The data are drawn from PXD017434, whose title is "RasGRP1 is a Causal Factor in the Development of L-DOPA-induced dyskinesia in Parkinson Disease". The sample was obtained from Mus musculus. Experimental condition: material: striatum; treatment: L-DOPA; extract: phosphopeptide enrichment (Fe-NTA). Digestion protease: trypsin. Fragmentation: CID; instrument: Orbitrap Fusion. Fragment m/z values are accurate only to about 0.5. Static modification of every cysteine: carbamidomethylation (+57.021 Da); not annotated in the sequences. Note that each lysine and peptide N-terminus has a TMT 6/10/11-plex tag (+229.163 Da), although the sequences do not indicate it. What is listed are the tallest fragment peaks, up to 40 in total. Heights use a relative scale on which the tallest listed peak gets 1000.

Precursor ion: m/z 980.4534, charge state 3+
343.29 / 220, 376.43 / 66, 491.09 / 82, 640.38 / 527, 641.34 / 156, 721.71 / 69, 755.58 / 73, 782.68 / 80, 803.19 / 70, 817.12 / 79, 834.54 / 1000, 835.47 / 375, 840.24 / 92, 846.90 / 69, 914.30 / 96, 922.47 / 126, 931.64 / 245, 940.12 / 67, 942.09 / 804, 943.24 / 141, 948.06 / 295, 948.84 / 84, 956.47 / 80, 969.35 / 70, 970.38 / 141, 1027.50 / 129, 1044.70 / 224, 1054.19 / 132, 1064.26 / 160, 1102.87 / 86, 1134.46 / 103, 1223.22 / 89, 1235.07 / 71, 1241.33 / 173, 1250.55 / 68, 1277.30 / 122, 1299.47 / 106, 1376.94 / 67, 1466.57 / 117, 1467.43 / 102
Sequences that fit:
1. GAIYSIPISEDGGGGSST(ph)PEDPAEAPR (60%)
2. GAIYSIPISEDGGGGSS(ph)TPEDPAEAPR (15%)
3. GAIYSIPISEDGGGGS(ph)STPEDPAEAPR (10%)
These differ only in where the modification sits.
Protein match: Brevican core protein (Bcan, Q61361); Location: 398-424; Taxon: Mus musculus; Measured neutral mass: 2938.338 Da
Fragment annotation (best match):
834.54  b6+
640.38  y6+
835.47  b6+ M+1
948.06  parent-H3PO4+++
931.64  b7+
1044.70  b8+
343.29  y3+
641.34  y6+ M+1
1299.47  b24++
840.24  y17++
782.68  y16++
755.58  y7+
1250.55  b24-H3PO4++